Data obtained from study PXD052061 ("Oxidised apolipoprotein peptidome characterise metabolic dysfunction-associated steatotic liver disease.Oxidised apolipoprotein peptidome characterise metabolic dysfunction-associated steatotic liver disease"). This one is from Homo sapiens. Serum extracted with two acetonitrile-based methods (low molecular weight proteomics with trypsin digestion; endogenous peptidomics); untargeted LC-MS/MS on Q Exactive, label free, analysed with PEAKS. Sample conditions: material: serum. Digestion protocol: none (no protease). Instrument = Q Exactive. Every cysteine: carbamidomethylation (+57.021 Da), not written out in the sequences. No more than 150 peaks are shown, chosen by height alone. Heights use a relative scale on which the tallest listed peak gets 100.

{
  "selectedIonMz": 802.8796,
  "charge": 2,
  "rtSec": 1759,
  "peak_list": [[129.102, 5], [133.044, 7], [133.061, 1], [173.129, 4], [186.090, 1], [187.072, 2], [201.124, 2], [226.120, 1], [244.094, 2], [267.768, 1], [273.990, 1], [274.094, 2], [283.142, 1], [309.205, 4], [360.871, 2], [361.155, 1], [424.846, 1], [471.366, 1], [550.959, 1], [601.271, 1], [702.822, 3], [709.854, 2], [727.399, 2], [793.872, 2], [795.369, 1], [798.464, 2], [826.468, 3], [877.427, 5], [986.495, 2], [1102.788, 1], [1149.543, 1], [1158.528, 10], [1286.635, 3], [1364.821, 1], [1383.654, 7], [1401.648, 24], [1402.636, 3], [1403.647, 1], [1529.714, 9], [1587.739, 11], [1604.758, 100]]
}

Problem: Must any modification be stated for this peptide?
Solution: The answer is no.

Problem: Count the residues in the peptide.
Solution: 14 residues long.

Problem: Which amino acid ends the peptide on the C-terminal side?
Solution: That is glycine (G).

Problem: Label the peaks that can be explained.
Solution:
| m/z | ion |
|---|---|
| 702.822 | y12++ |
| 201.124 | b2 +SL |
| 361.155 | b3 +C |
| 727.399 | b6 +PRL |
| 826.468 | b7 +V |
| 986.495 | b8 +C |
| 1158.528 | b10 +GD |
| 1286.635 | b11 +K |
| 1401.648 | b12 +D |
| 1529.714 | b13 +Q |
| 186.090 | y2-H2O |
| 187.072 | y2-NH3 |
| 601.271 | y6-H2O |
| 1383.654 | b12-H2O |
| 173.129 | a2 |
| 798.464 | a7 |
| 793.872 | precursor-H2O++ |
| 1604.758 | precursor |
| 133.044 | immonium C(cam) |

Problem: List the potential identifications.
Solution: SLCPRLVCGDKDQG, high

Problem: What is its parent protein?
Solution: Apolipoprotein C-IV (APOC4, P55056), residues 114 to 127.

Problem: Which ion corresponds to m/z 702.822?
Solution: m/z 702.822 is labelled y12++, which refers to the last 12 residues (CPRLVCGDKDQG), charge 2+.

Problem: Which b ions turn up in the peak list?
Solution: b2, b3, b6, b7, b8, b10, b11, b12 and b13.